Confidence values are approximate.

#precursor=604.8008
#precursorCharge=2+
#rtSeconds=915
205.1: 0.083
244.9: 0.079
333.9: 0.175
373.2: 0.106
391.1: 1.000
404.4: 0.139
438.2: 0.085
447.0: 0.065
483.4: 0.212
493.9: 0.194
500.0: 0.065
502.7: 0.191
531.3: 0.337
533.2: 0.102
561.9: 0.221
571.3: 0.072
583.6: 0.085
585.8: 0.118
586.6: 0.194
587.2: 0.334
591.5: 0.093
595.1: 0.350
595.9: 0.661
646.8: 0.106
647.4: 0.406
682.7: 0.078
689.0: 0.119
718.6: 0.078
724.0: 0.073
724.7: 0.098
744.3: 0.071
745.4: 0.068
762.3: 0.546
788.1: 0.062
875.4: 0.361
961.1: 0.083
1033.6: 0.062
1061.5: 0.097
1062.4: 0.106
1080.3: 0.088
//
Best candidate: FGELDNERTK
Confidence: 0.99
Mods: none | Calculated monoisotopic mass: 1207.5833 Da | Mass error: +3.1 ppm | Intensity explained: 49% | Bond coverage: 8 of 9 | Protein: Phosphoribosylformylglycinamidine synthase subunit PurL (purL, A0A2T5IIH5) | Order not shown by the fragments: R8-T9
Labelled peaks:
  205.1 b2+
  333.9 b3+
  404.4 y3+
  438.2 y7++
  447.0 b4+
  493.9 y8-H2O++
  502.7 y8++
  531.3 y9++
  533.2 y4+
  595.9 prec-H2O++
  647.4 y5+
  744.3 y6-H2O+
  762.3 y6+
  788.1 b7-NH3+
  875.4 y7+
  1061.5 y9+
  1062.4 b9+

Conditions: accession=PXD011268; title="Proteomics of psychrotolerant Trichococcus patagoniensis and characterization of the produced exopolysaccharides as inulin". The sample derives from Trichococcus patagoniensis. Sample details: strain: DSM 18806T; material: cells; treatment: growth at 30 °C; extract: French press lysate, in-gel tryptic digest; fraction: gel slice a. Cleaved with trypsin. Spectra from LTQ Orbitrap, fragmentation method CID. Fragment m/z values are accurate only to about 0.5.